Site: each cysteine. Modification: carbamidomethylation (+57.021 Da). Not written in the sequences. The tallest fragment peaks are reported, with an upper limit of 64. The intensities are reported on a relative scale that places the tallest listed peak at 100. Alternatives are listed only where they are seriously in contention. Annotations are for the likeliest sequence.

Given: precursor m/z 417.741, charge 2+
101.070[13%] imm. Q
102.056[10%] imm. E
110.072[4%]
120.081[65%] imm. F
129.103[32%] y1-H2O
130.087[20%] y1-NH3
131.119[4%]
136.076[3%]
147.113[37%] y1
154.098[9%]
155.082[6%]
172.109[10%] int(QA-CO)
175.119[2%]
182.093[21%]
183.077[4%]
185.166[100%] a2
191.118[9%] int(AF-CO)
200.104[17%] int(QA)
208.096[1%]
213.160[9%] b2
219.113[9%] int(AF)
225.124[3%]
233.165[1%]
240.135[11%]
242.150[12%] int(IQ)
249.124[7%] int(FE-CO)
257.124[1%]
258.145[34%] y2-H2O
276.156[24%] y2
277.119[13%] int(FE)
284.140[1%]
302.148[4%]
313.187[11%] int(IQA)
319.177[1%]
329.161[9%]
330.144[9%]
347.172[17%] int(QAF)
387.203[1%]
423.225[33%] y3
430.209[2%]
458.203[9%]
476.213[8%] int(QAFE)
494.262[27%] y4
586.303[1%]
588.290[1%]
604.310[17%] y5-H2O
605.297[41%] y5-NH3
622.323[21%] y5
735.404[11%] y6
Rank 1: VIQAFEK - 0.99
Calculated monoisotopic mass: 833.4647 Da
Matched intensity: 85%
Bonds covered: 6 of 6
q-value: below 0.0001
Protein match: Uncharacterized protein (HMPREF9195_01512, A0AA87NTU1)
Residues whose order the peaks leave open: none

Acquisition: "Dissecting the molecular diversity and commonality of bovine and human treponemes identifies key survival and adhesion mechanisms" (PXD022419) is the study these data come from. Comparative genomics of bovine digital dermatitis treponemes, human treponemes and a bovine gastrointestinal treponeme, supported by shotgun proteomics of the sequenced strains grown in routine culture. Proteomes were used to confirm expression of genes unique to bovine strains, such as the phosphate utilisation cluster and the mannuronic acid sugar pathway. The proteins had been digested by trypsin. Data acquired on Q Exactive.